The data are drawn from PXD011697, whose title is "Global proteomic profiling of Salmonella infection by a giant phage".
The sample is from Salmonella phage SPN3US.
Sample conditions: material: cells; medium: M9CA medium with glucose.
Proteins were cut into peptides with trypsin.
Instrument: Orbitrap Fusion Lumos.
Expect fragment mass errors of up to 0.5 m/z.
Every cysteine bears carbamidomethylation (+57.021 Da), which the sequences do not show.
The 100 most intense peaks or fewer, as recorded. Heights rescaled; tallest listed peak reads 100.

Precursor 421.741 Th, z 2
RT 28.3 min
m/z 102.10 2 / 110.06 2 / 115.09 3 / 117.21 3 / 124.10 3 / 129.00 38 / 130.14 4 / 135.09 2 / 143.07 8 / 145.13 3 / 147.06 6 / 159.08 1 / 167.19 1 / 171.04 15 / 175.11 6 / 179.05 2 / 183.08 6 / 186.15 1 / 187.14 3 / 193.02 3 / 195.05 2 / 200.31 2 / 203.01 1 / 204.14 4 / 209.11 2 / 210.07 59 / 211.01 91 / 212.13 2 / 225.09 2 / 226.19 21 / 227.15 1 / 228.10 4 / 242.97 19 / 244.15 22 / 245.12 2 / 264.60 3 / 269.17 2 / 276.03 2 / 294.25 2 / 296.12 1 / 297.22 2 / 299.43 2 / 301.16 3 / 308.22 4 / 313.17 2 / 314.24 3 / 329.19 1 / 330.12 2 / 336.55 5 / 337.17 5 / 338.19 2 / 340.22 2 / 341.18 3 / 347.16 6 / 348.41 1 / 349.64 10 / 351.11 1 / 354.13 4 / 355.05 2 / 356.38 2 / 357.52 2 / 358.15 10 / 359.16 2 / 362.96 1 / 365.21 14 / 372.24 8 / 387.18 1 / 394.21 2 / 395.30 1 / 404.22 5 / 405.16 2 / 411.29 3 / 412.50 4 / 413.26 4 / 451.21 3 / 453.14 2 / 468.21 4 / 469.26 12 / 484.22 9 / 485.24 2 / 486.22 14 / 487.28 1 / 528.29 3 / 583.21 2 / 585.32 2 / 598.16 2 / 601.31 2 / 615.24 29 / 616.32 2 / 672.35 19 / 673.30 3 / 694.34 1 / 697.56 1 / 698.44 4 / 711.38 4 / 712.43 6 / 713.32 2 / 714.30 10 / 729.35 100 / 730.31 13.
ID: IGGENKPK
Estimated confidence: 0.99
Could also be: none found
Calculated monoisotopic mass: 841.4658 Da
Explained intensity: 54%
Bonds covered: 7 of 7
Source protein: Putative virion structural protein 8 (SPN3US_0081, G5DEH4)
Location: 181-188
Order taken from the database: none
Peak annotations: y1 at 147.06, y2 at 244.15, y3 at 372.24, y4 at 486.22, y5 at 615.24, y6 at 672.35, y7 at 729.35, y7²⁺ at 365.21, b2 at 171.04, b3 at 228.10, y1-H2O at 129.00, y2-H2O at 226.19, y4-H2O at 468.21, y4-NH3 at 469.26, y7-H2O at 711.38, b3-H2O at 210.07, a2 at 143.07, y4 13C at 487.28, y5 13C at 616.32, y6 13C at 673.30, y7 13C at 730.31